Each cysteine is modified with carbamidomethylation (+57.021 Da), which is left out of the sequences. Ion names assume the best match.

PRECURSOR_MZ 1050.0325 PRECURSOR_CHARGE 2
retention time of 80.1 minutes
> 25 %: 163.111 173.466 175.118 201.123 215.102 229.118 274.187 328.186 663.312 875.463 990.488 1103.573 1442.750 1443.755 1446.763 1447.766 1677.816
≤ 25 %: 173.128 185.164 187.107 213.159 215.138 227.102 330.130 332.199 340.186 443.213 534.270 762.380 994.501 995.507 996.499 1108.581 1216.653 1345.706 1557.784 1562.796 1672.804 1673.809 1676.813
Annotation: y1 = 175.12, y2 = 274.19, y4 = 534.27, y5 = 663.31, y6 = 762.38, y7 = 875.46, y8 = 990.49, y9 = 1103.57, y10 = 1216.65, y11 = 1345.71, y12 = 1442.75, y13 = 1557.78, y14 = 1672.80, b2 = 215.10, b3 = 328.19, a2 = 187.11, internal LV-CO = 185.16, internal DL-CO = 201.12, internal LV = 213.16, internal PE = 227.10, internal DL = 229.12, internal VDD = 330.13, internal PEL = 340.19, internal DLVD = 443.21, y12 M+1 = 1443.76, y14 M+1 = 1673.81
Likeliest peptide: VDLVDDPELIDLVEMEVR
Posterior probability: 98%
Modified residues: none; Molecular formula: C91H151N21O33S; Error: +0.0 ppm; Share of listed intensity explained: 72%; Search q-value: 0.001; Neutral mass: 2098.050 Da; Order not shown by the fragments: V1-D2, M15-E16

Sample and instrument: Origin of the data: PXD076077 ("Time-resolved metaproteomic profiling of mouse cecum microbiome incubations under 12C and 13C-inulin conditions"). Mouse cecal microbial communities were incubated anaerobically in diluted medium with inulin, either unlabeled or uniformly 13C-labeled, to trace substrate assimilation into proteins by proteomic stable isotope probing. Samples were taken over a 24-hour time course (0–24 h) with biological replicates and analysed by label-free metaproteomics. The peptides result from digestion with trypsin. Fragmentation: HCD; instrument: Orbitrap Fusion.